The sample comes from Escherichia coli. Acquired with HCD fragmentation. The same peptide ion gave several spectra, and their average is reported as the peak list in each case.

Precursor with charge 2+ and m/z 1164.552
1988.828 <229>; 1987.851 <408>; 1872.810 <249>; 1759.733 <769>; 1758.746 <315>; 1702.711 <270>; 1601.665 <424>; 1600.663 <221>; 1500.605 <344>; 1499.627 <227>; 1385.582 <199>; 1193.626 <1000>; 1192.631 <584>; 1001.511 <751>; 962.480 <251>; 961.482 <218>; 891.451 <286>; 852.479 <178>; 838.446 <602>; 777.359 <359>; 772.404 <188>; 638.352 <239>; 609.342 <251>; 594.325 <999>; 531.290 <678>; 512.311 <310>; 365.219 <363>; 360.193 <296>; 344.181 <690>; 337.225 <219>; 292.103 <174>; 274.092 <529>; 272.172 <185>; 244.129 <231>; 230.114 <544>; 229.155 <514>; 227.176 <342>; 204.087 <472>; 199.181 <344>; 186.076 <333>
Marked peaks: 272.172: y2 +PR | 531.290: y5 +GTT | 777.359: y7 +MD | 961.482: y9 +AI | 227.176: b2 +II | 512.311: b5 +GID | 199.181: a2 | 962.480: y9 iso1
Suggested sequence: IIGIDLGTTNSC[+79.9663]VAIMDGTTPR
Conf.: 0.90
Formula: C94H163N26O36PS2
Calculated monoisotopic mass: 2327.0902 Da
Share of listed intensity explained: 17%
Bond coverage: 6 of 21
Order taken from the database: G3-D5, L6-V13, A14-I15, M16-D17, G18-T20, P21-R22